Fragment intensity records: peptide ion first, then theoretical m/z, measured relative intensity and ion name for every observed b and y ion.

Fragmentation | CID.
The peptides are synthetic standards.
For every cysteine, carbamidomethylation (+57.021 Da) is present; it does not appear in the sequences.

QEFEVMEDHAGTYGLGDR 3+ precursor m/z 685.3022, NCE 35
258.11 = 29 <b2+>
259.14 = 5 <y5++>
290.15 = 3 <y2+>
340.67 = 13 <y6++>
347.17 = 57 <y3+>
391.20 = 8 <y7++>
405.18 = 12 <b3+>
419.71 = 2 <y8++>
455.22 = 6 <y9++>
460.25 = 35 <y4+>
517.27 = 369 <y5+>
523.75 = 228 <y10++>
534.22 = 11 <b4+>
573.23 = 17 <b9++>
581.27 = 270 <y11++>
608.75 = 14 <b10++>
633.29 = 15 <b5+>
637.26 = 104 <b11++>
645.79 = 305 <y12++>
680.34 = 72 <y6+>
687.79 = 1 <b12++>
711.31 = 999 <y13++>
760.84 = 724 <y14++>
764.33 = 7 <b6+>
769.32 = 11 <b13++>
781.38 = 53 <y7+>
797.83 = 4 <b14++>
825.36 = 254 <y15++>
838.41 = 251 <y8+>
854.37 = 6 <b15++>
882.88 = 8 <b16++>
893.37 = 14 <b7+>
898.90 = 575 <y16++>
909.44 = 147 <y9+>
940.39 = 23 <b17++>
963.42 = 30 <y17++>
1008.40 = 6 <b8+>
1046.50 = 11 <y10+>
1145.46 = 2 <b9+>
1161.53 = 10 <y11+>
1216.49 = 1 <b10+>
1273.52 = 5 <b11+>
1290.57 = 4 <y12+>
1374.56 = 1 <b12+>
1421.61 = 1 <y13+>
1520.68 = 1 <y14+>
1594.65 = 1 <b14+>

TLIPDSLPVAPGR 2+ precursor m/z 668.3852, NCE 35
215.14 = 95 <b2+>
232.14 = 2 <y2+>
298.68 = 5 <y6++>
328.22 = 141 <b3+>
329.19 = 84 <y3+>
355.22 = 6 <y7++>
400.23 = 39 <y4+>
425.28 = 9 <b4+>
456.25 = 10 <y9++>
499.30 = 7 <y5+>
504.78 = 999 <y10++>
540.30 = 21 <b5+>
561.32 = 288 <y11++>
596.35 = 306 <y6+>
627.33 = 38 <b6+>
709.44 = 26 <y7+>
740.42 = 137 <b7+>
796.47 = 32 <y8+>
837.47 = 12 <b8+>
911.49 = 13 <y9+>
936.54 = 35 <b9+>
1007.58 = 90 <b10+>
1008.55 = 901 <y10+>
1104.63 = 2 <b11+>
1121.63 = 26 <y11+>
1161.65 = 5 <b12+>
1234.72 = 1 <y12+>

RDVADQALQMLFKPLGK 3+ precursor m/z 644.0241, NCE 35
186.11 = 18 <b3++>
204.13 = 49 <y2+>
272.14 = 51 <b2+>
279.14 = 28 <b5++>
317.22 = 30 <y3+>
343.17 = 68 <b6++>
345.22 = 45 <y6++>
371.20 = 54 <b3+>
378.69 = 228 <b7++>
401.76 = 89 <y7++>
414.27 = 435 <y4+>
435.23 = 165 <b8++>
442.24 = 103 <b4+>
467.28 = 135 <y8++>
499.26 = 193 <b9++>
531.31 = 249 <y9++>
542.37 = 324 <y5+>
557.27 = 316 <b5+>
564.78 = 435 <b10++>
587.85 = 503 <y10++>
621.32 = 197 <b11++>
623.37 = 310 <y11++>
685.33 = 350 <b6+>
687.40 = 178 <y12++>
689.43 = 730 <y6+>
744.92 = 53 <y13++>
756.36 = 999 <b7+>
780.43 = 55 <y14++>
802.52 = 540 <y7+>
807.43 = 107 <b14++>
829.97 = 64 <y15++>
863.97 = 66 <b15++>
869.45 = 406 <b8+>
887.48 = 37 <y16++>
892.48 = 88 <b16++>
933.56 = 600 <y8+>
997.51 = 308 <b9+>
1061.62 = 244 <y9+>
1128.55 = 166 <b10+>
1174.70 = 37 <y10+>
1241.63 = 82 <b11+>
1245.74 = 17 <y11+>
1373.80 = 3 <y12+>
1388.70 = 73 <b12+>
1516.79 = 3 <b13+>

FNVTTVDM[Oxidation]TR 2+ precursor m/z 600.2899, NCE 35
175.12 = 9 <y1+>
262.12 = 515 <b2+>
276.17 = 41 <y2+>
319.15 = 1 <y5++>
361.19 = 277 <b3+>
369.68 = 4 <y6++>
420.20 = 10 <y7++>
423.20 = 75 <y3+>
462.23 = 171 <b4+>
469.73 = 63 <y8++>
526.76 = 18 <y9++>
538.23 = 466 <y4+>
563.28 = 82 <b5+>
637.30 = 359 <y5+>
662.35 = 100 <b6+>
738.35 = 501 <y6+>
777.38 = 43 <b7+>
839.39 = 999 <y7+>
924.41 = 92 <b8+>
938.46 = 403 <y8+>
1025.46 = 24 <b9+>
1052.50 = 16 <y9+>

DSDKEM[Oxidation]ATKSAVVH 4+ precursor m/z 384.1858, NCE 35
128.08 = 1 <y2++>
156.08 = 35 <y1+>
177.61 = 2 <y3++>
203.07 = 62 <b2+>
213.13 = 5 <y4++>
214.13 = 1 <y6+++>
223.60 = 1 <b4++>
247.81 = 9 <y7+++>
255.15 = 14 <y2+>
256.64 = 12 <y5++>
288.12 = 8 <b5++>
318.09 = 7 <b3+>
320.50 = 45 <y9+++>
320.69 = 45 <y6++>
341.49 = 27 <b9+++>
354.21 = 24 <y3+>
361.64 = 13 <b6++>
370.50 = 49 <b10+++>
371.22 = 161 <y7++>
394.18 = 7 <b11+++>
406.73 = 225 <y8++>
425.25 = 11 <y4+>
427.20 = 6 <b12+++>
444.56 = 999 <y12+++>
460.22 = 87 <b13+++>
473.57 = 114 <y13+++>
480.25 = 23 <y9++>
511.73 = 3 <b9++>
512.28 = 20 <y5+>
544.77 = 11 <y10++>
555.24 = 2 <b10++>
575.23 = 5 <b5+>
590.76 = 4 <b11++>
608.82 = 2 <y11++>
640.30 = 5 <b12++>
640.38 = 5 <y6+>
666.33 = 1 <y12++>
722.27 = 1 <b6+>
741.43 = 1 <y7+>
793.30 = 1 <b7+>
894.35 = 3 <b8+>

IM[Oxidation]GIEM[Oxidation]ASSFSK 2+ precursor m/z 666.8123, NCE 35
234.14 = 45 <y2+>
261.13 = 121 <b2+>
318.15 = 100 <b3+>
381.21 = 49 <y3+>
387.18 = 2 <y7++>
431.23 = 140 <b4+>
451.70 = 3 <y8++>
468.25 = 121 <y4+>
536.75 = 22 <y10++>
555.28 = 126 <y5+>
560.27 = 63 <b5+>
610.27 = 391 <y11++>
626.31 = 160 <y6+>
707.31 = 29 <b6+>
773.35 = 160 <y7+>
778.35 = 46 <b7+>
865.38 = 29 <b8+>
902.39 = 540 <y8+>
952.41 = 20 <b9+>
1015.48 = 52 <y9+>
1072.50 = 999 <y10+>
1099.48 = 34 <b10+>
1186.51 = 24 <b11+>
1219.53 = 13 <y11+>

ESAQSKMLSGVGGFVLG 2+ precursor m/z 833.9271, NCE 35
288.12 = 52 <b3+>
288.19 = 52 <y3+>
416.18 = 41 <b4+>
435.26 = 32 <y4+>
438.22 = 26 <b8++>
481.73 = 24 <b9++>
492.28 = 36 <y5+>
503.21 = 59 <b5+>
549.30 = 343 <y6+>
588.29 = 55 <b12++>
626.34 = 39 <y13++>
631.30 = 105 <b6+>
648.37 = 112 <y7+>
690.33 = 541 <b14++>
690.37 = 541 <y14++>
705.39 = 369 <y8+>
725.89 = 367 <y15++>
739.87 = 689 <b15++>
762.35 = 273 <b7+>
769.41 = 189 <y16++>
792.43 = 518 <y9+>
796.41 = 999 <b16++>
875.43 = 501 <b8+>
905.51 = 137 <y10+>
962.46 = 360 <b9+>
1019.48 = 162 <b10+>
1036.55 = 132 <y11+>
1118.55 = 873 <b11+>
1164.64 = 185 <y12+>
1175.57 = 65 <b12+>
1232.59 = 64 <b13+>
1251.68 = 108 <y13+>
1379.66 = 146 <b14+>
1379.74 = 146 <y14+>
1478.73 = 62 <b15+>

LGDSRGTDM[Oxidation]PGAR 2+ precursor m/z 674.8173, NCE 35
246.16 = 3 <y2+>
286.14 = 1 <b3+>
303.18 = 4 <y3+>
344.17 = 1 <b7++>
373.17 = 3 <b4+>
382.17 = 3 <y7++>
400.23 = 57 <y4+>
475.21 = 1 <b9++>
488.74 = 9 <y9++>
523.73 = 34 <b10++>
529.27 = 62 <b5+>
532.25 = 999 <y10++>
547.27 = 597 <y5+>
552.24 = 5 <b11++>
586.29 = 7 <b6+>
587.76 = 11 <b12++>
589.76 = 41 <y11++>
618.28 = 7 <y12++>
662.29 = 24 <y6+>
687.34 = 4 <b7+>
763.34 = 4 <y7+>
802.37 = 949 <b8+>
820.36 = 45 <y8+>
949.40 = 43 <b9+>
976.46 = 1 <y9+>
1046.46 = 4 <b10+>
1063.49 = 1 <y10+>
1103.48 = 2 <b11+>
1174.52 = 18 <b12+>

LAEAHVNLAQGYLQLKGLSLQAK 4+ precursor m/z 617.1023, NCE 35
185.13 = 17 <b2+>
218.15 = 1 <y2+>
230.15 = 1 <y4++>
261.64 = 1 <b5++>
273.67 = 2 <y5++>
311.17 = 1 <b6++>
314.17 = 4 <b3+>
319.87 = 1 <y9+++>
330.21 = 2 <y6++>
346.21 = 2 <y3+>
358.72 = 2 <y7++>
368.19 = 15 <b7++>
385.21 = 2 <b4+>
400.26 = 3 <y11+++>
424.73 = 120 <b8++>
454.61 = 2 <y12+++>
459.29 = 10 <y4+>
460.25 = 175 <b9++>
473.62 = 4 <y13+++>
479.31 = 10 <y9++>
516.30 = 175 <y14+++>
522.27 = 12 <b5+>
524.28 = 90 <b10++>
543.34 = 25 <y10++>
546.32 = 19 <y5+>
552.79 = 40 <b11++>
577.68 = 17 <y16+++>
583.99 = 9 <b16+++>
599.88 = 82 <y11++>
603.00 = 18 <b17+++>
621.34 = 4 <b6+>
634.33 = 11 <b12++>
640.69 = 2 <b18+++>
648.71 = 10 <y18+++>
659.41 = 1 <y6+>
669.71 = 1 <b19+++>
681.41 = 93 <y12++>
690.87 = 6 <b13++>
694.40 = 23 <y19+++>
707.40 = 6 <b20+++>
709.92 = 649 <y13++>
716.43 = 27 <y7+>
718.08 = 76 <y20+++>
735.38 = 59 <b7+>
750.09 = 16 <b21+++>
761.09 = 445 <y21+++>
773.95 = 999 <y14++>
784.77 = 184 <y22+++>
809.47 = 116 <y15++>
811.44 = 18 <b15++>
844.53 = 3 <y8+>
848.46 = 96 <b8+>
866.01 = 15 <y16++>
875.49 = 2 <b16++>
904.00 = 7 <b17++>
919.50 = 76 <b9+>
923.03 = 16 <y17++>
957.61 = 2 <y9+>
960.54 = 2 <b18++>
972.57 = 2 <y18++>
1047.56 = 3 <b10+>
1060.60 = 1 <b20++>
1076.62 = 1 <y20++>
1085.67 = 1 <y10+>
1104.58 = 3 <b11+>
1141.14 = 1 <y21++>
1176.66 = 1 <y22++>
1198.75 = 1 <y11+>
1267.64 = 1 <b12+>
1418.84 = 1 <y13+>
1508.79 = 1 <b14+>

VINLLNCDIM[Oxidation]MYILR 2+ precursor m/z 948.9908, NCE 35
288.20 = 71 <y2+>
327.20 = 82 <b3+>
401.29 = 145 <y3+>
440.29 = 168 <b4+>
478.26 = 4 <y7++>
535.77 = 3 <y8++>
553.37 = 148 <b5+>
564.35 = 184 <y4+>
667.41 = 86 <b6+>
672.81 = 17 <y10++>
695.39 = 171 <y5+>
729.35 = 27 <y11++>
785.89 = 72 <y12++>
827.44 = 96 <b7+>
842.43 = 467 <y6+>
842.91 = 467 <y13++>
899.46 = 20 <y14++>
942.47 = 8 <b8+>
955.51 = 49 <y7+>
1055.56 = 68 <b9+>
1070.54 = 265 <y8+>
1202.59 = 82 <b10+>
1230.57 = 396 <y9+>
1333.63 = 94 <b11+>
1344.61 = 999 <y10+>
1457.69 = 259 <y11+>
1496.69 = 150 <b12+>
1570.78 = 68 <y12+>
1609.78 = 110 <b13+>
1684.82 = 12 <y13+>
1722.86 = 81 <b14+>

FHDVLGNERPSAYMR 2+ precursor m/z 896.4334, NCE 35
285.13 = 64 <b2+>
306.16 = 10 <y2+>
392.19 = 1 <b7++>
400.16 = 93 <b3+>
440.73 = 30 <y7++>
469.22 = 20 <y3+>
499.23 = 57 <b4+>
505.25 = 6 <y8++>
534.76 = 2 <b9++>
540.26 = 16 <y4+>
562.27 = 7 <y9++>
583.29 = 4 <b10++>
590.78 = 29 <y10++>
612.31 = 68 <b5+>
626.81 = 4 <b11++>
627.29 = 16 <y5+>
647.32 = 37 <y11++>
662.33 = 8 <b12++>
669.34 = 43 <b6+>
696.86 = 999 <y12++>
724.34 = 361 <y6+>
743.86 = 27 <b13++>
754.37 = 214 <y13++>
783.38 = 33 <b7+>
809.38 = 25 <b14++>
822.90 = 47 <y14++>
880.45 = 125 <y7+>
912.42 = 79 <b8+>
1009.49 = 19 <y8+>
1068.52 = 156 <b9+>
1123.53 = 7 <y9+>
1165.57 = 5 <b10+>
1180.55 = 30 <y10+>
1252.61 = 8 <b11+>
1293.64 = 14 <y11+>
1323.64 = 17 <b12+>
1392.71 = 8 <y12+>
1486.71 = 22 <b13+>
1507.73 = 8 <y13+>
1617.75 = 117 <b14+>
1644.79 = 1 <y14+>